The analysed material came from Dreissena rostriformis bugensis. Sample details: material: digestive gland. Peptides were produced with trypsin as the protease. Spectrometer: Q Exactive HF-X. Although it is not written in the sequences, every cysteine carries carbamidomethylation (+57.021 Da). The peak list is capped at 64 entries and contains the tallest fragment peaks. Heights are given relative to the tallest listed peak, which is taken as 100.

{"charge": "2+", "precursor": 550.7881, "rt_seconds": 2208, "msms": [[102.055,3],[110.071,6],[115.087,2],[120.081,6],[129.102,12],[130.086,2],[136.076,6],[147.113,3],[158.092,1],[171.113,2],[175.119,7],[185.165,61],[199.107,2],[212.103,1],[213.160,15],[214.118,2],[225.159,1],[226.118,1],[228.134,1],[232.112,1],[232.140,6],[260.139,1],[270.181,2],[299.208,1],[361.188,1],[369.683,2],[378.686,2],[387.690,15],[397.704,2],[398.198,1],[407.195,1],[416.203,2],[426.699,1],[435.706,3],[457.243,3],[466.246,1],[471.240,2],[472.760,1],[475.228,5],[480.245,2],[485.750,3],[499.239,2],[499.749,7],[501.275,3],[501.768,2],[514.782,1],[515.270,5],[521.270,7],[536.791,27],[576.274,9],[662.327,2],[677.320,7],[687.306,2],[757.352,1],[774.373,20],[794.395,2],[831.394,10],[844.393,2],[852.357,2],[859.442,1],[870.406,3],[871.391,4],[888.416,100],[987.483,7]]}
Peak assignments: none made
Interpretation: unidentified
Precursor neutral mass: 1099.562 Da